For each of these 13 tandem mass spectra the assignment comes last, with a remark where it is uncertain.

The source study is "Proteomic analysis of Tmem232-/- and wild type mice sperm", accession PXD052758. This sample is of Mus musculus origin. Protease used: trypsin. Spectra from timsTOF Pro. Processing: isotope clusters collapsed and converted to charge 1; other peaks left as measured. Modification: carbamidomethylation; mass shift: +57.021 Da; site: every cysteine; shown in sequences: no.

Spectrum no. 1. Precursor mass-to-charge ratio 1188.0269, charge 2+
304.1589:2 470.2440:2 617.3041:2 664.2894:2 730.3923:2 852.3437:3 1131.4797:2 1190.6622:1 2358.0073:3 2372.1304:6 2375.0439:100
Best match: LPCVFICENNLYGMGTSN[Deamidated]ER
Certainty: very likely, 85%
Other possibilities: -
Peak annotations: 304.1589 is y2; 470.2440 is b4; 617.3041 is b5; 664.2894 is y6; 730.3923 is b6; 852.3437 is y8; 1131.4797 is y19++; 2375.0439 is precursor

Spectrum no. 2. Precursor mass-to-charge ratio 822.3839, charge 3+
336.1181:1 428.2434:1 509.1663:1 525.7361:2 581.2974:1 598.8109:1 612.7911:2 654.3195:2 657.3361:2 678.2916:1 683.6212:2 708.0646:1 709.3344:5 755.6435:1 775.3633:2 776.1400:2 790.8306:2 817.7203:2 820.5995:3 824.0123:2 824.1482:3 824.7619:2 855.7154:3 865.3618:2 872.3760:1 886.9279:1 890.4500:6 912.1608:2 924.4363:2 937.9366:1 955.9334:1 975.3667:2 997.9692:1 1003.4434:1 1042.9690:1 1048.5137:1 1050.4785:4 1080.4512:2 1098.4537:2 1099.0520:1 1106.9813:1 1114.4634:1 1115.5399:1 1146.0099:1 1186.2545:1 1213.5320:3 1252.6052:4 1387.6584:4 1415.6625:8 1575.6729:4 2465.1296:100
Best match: PLRYYYVCHYCPVGNYQGR
Certainty: very likely, 85%
Other possibilities: -
Peak annotations: 525.7361 is y9++; 890.4500 is y8; 1050.4785 is y9; 1115.5399 is b8; 1146.0099 is b18++; 1213.5320 is y10; 1252.6052 is b9; 1387.6584 is a10; 1415.6625 is b10; 1575.6729 is b11; 2465.1296 is precursor

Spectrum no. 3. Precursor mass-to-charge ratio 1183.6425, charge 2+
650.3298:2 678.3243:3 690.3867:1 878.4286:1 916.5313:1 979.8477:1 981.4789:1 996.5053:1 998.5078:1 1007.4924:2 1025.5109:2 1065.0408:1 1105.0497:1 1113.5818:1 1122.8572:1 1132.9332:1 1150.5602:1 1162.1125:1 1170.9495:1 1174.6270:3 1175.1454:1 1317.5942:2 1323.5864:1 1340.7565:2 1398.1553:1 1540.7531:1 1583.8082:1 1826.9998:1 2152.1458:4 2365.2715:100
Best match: ITYYHLSFPTNIQVPAVVFR picked at isotope +1
Certainty: toss-up, 60%
Other possibilities: -
Peak annotations: 650.3298 is a5; 678.3243 is b5; 878.4286 is b7; 1007.4924 is b8-H2O; 1025.5109 is b8; 1174.6270 is precursor-NH3++; 1340.7565 is y12; 2365.2715 is precursor

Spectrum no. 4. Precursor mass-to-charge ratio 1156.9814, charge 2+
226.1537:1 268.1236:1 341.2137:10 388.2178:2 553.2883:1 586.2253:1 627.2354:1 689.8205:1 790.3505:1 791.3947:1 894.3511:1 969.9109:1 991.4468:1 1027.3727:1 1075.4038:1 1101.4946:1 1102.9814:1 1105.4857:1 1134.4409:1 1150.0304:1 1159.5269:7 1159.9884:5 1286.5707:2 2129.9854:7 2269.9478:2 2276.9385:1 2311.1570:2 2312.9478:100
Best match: TGSEHN[Deamidated]GPMDGQSGSETSPDPPK
Certainty: very likely, 85%
Other possibilities: -
Peak annotations: 226.1537 is y2-H2O; 341.2137 is y3; 553.2883 is y5; 627.2354 is b6; 894.3511 is b9-H2O; 969.9109 is y19++; 1027.3727 is b10; 1075.4038 is b22-NH3++; 1101.4946 is y11; 1286.5707 is y13; 2312.9478 is precursor

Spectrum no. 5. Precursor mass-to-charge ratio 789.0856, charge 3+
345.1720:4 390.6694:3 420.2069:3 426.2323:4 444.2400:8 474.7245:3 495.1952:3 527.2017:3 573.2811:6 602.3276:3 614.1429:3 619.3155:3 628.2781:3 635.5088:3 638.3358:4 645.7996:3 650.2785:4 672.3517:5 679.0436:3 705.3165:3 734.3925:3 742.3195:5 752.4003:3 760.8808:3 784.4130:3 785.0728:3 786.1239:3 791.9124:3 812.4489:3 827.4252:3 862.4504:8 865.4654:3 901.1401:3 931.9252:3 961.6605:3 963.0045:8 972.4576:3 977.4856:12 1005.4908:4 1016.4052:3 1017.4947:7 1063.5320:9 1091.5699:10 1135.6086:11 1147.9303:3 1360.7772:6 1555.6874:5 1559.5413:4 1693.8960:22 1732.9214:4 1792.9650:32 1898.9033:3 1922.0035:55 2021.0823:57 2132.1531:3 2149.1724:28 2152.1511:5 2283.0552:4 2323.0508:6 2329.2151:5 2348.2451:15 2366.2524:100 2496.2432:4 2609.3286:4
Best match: no peptide assigned

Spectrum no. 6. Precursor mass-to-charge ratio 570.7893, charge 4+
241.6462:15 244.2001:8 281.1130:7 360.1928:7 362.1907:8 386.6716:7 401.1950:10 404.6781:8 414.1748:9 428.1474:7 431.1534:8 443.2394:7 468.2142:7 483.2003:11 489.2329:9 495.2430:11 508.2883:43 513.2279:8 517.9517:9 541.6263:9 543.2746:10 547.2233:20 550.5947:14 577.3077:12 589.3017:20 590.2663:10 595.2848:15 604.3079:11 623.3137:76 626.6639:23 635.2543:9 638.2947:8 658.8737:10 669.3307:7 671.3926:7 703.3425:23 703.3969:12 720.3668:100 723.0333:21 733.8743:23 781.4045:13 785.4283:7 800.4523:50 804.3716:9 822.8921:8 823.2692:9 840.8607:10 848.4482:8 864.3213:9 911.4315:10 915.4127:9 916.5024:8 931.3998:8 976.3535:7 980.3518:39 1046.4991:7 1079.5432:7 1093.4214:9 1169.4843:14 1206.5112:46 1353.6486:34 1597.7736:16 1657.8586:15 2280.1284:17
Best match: ICEHGTHEELLLKPN[Deamidated]GLYR
Certainty: near certain, 99%
Other possibilities: -
Peak annotations: 508.2883 is y4; 547.2233 is b9++; 623.3137 is y5; 626.6639 is y16+++; 658.8737 is y11++; 703.3425 is y6-NH3; 720.3668 is y6; 723.0333 is y18+++; 848.4482 is y7; 1093.4214 is b9; 1206.5112 is b10; 1657.8586 is b14; 2280.1284 is precursor

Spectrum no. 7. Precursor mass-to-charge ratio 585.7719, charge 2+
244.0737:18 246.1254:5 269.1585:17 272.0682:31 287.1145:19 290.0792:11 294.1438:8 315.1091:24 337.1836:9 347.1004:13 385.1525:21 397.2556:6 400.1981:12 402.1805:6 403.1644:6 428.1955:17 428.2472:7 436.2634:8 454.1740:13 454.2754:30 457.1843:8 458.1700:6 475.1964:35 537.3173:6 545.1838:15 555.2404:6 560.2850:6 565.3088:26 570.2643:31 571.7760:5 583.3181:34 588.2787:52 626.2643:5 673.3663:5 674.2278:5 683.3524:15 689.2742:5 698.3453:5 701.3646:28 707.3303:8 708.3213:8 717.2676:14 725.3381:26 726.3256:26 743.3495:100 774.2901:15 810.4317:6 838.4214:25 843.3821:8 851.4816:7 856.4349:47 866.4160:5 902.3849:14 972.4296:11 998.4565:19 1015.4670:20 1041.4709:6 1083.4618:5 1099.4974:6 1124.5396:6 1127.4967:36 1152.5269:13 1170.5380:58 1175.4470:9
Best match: AT[Dehydrated]CLCEGKIH
Certainty: likely, 80%
Other possibilities: -
Peak annotations: 244.0737 is T[Dehydrated]C internal; 269.1585 is y2; 272.0682 is CE-H2O internal; 287.1145 is a3; 290.0792 is CE internal; 315.1091 is b3; 347.1004 is CEG internal; 385.1525 is LCE-H2O internal; 397.2556 is y3; 400.1981 is a4; 403.1644 is LCE internal; 428.1955 is b4; 428.2472 is EGKI internal; 436.2634 is y4-H2O; 454.2754 is y4; 475.1964 is CEGK internal; 565.3088 is y5-H2O; 583.3181 is y5; 689.2742 is a6; 717.2676 is b6; 725.3381 is y6-H2O; 726.3256 is y6-NH3; 743.3495 is y6; 774.2901 is b7; 838.4214 is y7-H2O; 856.4349 is y7; 902.3849 is b8; 1015.4670 is b9; 1099.4974 is y9; 1170.5380 is precursor

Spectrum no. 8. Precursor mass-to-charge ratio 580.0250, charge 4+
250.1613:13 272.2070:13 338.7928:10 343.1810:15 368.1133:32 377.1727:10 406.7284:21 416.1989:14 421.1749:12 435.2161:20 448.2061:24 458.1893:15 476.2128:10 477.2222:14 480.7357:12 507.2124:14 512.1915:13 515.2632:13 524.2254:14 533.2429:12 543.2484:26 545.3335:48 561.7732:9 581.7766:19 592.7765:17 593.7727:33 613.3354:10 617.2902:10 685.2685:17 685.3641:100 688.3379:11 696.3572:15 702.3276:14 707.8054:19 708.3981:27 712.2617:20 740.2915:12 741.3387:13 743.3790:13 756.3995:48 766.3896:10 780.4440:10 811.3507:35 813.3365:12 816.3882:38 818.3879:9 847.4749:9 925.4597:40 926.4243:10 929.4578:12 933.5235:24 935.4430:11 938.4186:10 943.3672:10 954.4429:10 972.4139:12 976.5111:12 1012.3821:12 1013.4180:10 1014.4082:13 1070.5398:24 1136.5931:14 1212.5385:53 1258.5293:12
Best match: KICALDDHVCMAFAGLT[Dehydrated]ADAR
Certainty: long shot, 25%
Other possibilities: KICALDDHVCMAFAGLTAD[Dehydrated]AR (long shot, 15%)
The site of the modification is ambiguous.
Peak annotations for the leading candidate: 343.1810 is y7++; 477.2222 is b8++; 512.1915 is DHVC internal; 515.2632 is y5; 685.3641 is y7; 707.8054 is b12++; 756.3995 is y8; 816.3882 is b7; 935.4430 is b8-H2O; 1212.5385 is b10

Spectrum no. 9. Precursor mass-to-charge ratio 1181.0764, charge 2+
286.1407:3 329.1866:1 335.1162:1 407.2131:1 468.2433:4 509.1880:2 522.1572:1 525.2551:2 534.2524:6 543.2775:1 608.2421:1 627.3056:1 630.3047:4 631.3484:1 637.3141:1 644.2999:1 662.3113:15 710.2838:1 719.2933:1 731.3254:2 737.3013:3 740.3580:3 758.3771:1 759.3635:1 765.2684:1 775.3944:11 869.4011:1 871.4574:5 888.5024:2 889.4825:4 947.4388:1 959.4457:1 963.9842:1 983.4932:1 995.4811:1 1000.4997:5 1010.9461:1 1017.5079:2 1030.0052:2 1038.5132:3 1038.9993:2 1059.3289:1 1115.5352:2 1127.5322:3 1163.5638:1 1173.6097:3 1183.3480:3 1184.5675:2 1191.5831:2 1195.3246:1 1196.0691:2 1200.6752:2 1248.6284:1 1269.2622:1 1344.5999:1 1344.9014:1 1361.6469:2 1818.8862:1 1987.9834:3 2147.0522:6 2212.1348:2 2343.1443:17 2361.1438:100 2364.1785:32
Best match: DVASLGSQLQ[Deamidated]DTQELLQEETR
Certainty: very likely, 95%
Other possibilities: -
Peak annotations: 286.1407 is b3; 468.2433 is b5-H2O; 534.2524 is y4; 543.2775 is b6; 630.3047 is b7; 644.2999 is y5-H2O; 662.3113 is y5; 740.3580 is b8-H2O; 758.3771 is b8; 775.3944 is y6; 871.4574 is b9; 1000.4997 is b10; 1017.5079 is y8; 1030.0052 is y18-NH3++; 1038.5132 is y18++; 1115.5352 is b11; 1361.6469 is y11; 1818.8862 is y15; 2147.0522 is y19; 2361.1438 is precursor

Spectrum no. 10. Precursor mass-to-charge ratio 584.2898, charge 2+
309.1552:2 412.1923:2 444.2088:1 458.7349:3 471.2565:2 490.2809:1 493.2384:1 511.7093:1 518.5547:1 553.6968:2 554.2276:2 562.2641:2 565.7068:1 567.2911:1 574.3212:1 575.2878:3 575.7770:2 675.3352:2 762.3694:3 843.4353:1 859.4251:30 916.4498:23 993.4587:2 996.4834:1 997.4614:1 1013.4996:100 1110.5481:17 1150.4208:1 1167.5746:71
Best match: GPPGPSGEEGKR
Certainty: near certain, 99%
Other possibilities: -
Peak annotations: 309.1552 is b4; 444.2088 is EEGK internal; 493.2384 is b6; 575.2878 is precursor-H2O++; 575.7770 is precursor-NH3++; 675.3352 is y6; 762.3694 is y7; 859.4251 is y8; 916.4498 is y9; 993.4587 is b11; 996.4834 is y10-NH3; 1013.4996 is y10; 1110.5481 is y11; 1167.5746 is precursor

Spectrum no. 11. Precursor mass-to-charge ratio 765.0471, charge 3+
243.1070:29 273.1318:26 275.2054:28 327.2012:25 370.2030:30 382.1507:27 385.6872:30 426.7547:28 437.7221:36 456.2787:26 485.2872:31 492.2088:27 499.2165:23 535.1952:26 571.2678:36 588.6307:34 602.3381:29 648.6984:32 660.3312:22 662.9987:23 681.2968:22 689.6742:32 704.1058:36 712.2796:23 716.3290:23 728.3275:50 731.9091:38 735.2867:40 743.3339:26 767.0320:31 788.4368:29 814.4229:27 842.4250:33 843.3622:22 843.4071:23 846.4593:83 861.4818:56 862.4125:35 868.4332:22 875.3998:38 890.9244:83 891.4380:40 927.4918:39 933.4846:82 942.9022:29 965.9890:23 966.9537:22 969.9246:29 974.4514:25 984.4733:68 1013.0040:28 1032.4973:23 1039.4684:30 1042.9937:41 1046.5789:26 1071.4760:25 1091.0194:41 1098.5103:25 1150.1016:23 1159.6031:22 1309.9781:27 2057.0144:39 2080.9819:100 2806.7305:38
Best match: LVNWSCTLN[Deamidated]SAISDIEVDKK
Certainty: likely, 80%
Other possibilities: -
Peak annotations: 275.2054 is y2; 327.2012 is b3; 535.1952 is WSCT internal; 660.3312 is y12++; 846.4593 is y7; 890.9244 is y16++; 933.4846 is y8; 1032.4973 is y18-NH3++; 1046.5789 is y9; 1071.4760 is b9-H2O; 2080.9819 is y18

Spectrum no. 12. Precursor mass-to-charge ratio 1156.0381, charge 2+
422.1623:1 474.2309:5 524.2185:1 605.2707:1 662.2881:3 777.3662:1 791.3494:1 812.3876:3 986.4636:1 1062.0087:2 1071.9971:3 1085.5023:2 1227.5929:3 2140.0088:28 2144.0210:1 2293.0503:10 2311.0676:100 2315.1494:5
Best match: GNP[Oxidation]GPTGTIGDTGPP[Oxidation]GLQGMP[Oxidation]GER
Certainty: long shot, 35%
Other possibilities: -
Peak annotations: 422.1623 is b5-NH3; 474.2309 is y4; 605.2707 is y5; 662.2881 is y6; 1062.0087 is y22-NH3++; 1227.5929 is y12; 2140.0088 is y22; 2311.0676 is precursor

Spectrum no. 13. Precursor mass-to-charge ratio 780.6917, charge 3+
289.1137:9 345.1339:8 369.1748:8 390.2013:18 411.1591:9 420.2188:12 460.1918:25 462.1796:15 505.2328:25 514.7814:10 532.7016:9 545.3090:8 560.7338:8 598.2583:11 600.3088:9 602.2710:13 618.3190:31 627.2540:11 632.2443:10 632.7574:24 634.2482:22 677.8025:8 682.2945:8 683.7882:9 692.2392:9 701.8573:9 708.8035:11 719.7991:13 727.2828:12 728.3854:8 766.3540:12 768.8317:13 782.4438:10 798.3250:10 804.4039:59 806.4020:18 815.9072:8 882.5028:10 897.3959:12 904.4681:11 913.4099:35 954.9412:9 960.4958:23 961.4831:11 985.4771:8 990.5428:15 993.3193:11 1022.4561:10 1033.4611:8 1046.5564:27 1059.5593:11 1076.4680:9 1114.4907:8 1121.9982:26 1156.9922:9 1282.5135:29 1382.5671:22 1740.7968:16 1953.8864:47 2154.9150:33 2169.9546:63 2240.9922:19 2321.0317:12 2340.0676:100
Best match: not identified